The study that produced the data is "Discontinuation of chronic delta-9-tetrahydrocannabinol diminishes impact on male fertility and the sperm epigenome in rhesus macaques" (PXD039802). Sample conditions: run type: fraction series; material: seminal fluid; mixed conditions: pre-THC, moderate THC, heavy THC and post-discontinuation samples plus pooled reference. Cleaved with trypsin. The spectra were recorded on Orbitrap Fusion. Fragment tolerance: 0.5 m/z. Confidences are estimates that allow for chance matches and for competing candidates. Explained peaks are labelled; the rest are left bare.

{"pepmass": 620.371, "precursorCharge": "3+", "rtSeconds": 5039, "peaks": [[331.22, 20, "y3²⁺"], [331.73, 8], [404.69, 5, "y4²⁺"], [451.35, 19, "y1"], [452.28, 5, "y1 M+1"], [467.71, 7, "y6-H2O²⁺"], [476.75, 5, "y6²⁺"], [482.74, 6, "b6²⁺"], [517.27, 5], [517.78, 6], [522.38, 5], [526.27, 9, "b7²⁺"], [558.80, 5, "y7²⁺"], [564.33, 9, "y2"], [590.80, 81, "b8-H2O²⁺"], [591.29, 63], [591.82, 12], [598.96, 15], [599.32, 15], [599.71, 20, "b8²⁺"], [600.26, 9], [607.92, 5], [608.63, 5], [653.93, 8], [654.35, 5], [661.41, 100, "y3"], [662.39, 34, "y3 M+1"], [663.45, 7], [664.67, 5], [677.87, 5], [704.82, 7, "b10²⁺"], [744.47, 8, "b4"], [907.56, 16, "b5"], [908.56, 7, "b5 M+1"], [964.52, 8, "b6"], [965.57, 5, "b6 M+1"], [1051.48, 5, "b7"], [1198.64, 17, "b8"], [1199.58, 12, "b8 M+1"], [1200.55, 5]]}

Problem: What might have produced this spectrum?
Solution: (tmtpro)-LVNIYGSM(ox)PLK(tmtpro)
Confidence in the match: 99%
Also possible: -

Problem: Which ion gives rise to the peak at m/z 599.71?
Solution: It is b8²⁺ at m/z 599.71: the first 8 residues (LVNIYGSM), charge 2+.

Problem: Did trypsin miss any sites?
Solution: The peptide contains none.

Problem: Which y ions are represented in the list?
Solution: y1, y2, y3, y4, y6 and y7.

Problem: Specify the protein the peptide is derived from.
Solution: Exostosin-like 2 (EXTL2, A0A5F8AMM9), residues 319 to 329 (shared; other genes: 1).